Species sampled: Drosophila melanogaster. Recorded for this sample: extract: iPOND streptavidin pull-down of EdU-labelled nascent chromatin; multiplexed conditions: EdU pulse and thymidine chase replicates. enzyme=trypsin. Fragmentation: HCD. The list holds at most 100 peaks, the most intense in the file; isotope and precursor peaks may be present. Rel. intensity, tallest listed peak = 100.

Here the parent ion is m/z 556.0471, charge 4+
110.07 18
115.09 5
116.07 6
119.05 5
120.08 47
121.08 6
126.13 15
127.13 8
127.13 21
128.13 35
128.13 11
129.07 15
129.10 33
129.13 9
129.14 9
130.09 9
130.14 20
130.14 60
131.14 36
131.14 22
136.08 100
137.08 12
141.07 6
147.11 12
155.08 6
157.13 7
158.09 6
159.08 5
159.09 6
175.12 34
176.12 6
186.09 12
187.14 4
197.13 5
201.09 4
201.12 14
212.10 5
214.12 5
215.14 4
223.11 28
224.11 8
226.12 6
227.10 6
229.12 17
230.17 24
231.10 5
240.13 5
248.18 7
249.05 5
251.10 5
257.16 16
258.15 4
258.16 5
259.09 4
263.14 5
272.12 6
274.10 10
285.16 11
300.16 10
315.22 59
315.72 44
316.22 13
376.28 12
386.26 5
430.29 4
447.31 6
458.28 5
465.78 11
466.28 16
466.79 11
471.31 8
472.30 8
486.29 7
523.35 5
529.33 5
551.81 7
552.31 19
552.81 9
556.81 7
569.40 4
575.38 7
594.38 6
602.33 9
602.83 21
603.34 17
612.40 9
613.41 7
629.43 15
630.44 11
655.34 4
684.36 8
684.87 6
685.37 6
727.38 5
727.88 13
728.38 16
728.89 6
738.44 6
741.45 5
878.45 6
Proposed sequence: AGGVVEAAISYTGDVSDPK[TMT6plex]R
Reliability: fairly confident
PTMs: a TMT 6/10/11-plex tag on K19 | Monoisotopic mass: 2220.1589 Da | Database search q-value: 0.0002 | Residues whose order the peaks leave open: A1-G3, V5-A8, S10-Y11, G13-D14, V15-D17, P18-K19
Ion assignments:
tag reporter	126.13
tag reporter	127.13
tag reporter	127.13
tag reporter	128.13
tag reporter	128.13
tag reporter	129.13
tag reporter	129.14
tag reporter	130.14
tag reporter	130.14
tag reporter	131.14
tag reporter	131.14
imm. Y	136.08
imm. Y isotope	137.08
a3	158.09
y1	175.12
y1 isotope	176.12
b3	186.09
int. GGV	214.12
intact tag	230.17
a4	257.16
a4 isotope	258.16
int. EAA	272.12
int. TGD	274.10
b4	285.16
int. VEA	300.16
y3++	315.22
y3++ isotope	315.72
y3++ 2nd isotope	316.22
y6++	465.78
y8++	551.81
y9++	602.33
y3-NH3	612.40
y3-NH3 isotope	613.41
y3	629.43
y3 isotope	630.44
b8	655.34
y11++	727.38